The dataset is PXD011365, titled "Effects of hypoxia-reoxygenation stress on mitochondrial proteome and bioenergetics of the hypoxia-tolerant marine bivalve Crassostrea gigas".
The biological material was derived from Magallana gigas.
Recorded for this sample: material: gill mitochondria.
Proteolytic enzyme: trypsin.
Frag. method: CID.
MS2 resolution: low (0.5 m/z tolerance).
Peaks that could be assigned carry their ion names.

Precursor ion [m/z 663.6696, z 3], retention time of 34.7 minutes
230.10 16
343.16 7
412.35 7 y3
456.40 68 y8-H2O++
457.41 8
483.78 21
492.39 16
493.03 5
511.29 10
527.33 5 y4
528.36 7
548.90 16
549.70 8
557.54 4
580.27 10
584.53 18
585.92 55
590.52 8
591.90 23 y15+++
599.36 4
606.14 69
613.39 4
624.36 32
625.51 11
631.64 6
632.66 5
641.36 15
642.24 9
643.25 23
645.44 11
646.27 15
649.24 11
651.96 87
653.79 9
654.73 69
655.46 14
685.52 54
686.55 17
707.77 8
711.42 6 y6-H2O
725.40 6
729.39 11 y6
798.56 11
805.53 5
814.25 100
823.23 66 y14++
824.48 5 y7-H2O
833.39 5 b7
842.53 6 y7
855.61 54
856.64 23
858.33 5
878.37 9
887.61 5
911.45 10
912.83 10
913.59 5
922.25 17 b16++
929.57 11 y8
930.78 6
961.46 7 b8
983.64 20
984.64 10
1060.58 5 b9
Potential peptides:
1. TDKPDLYQVSISDDHKK [confident, 99%]
Modifications: none
Formula: C86H137N23O31
Bond coverage: 10 of 16
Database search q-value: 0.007
Neutral mass: 1987.987 Da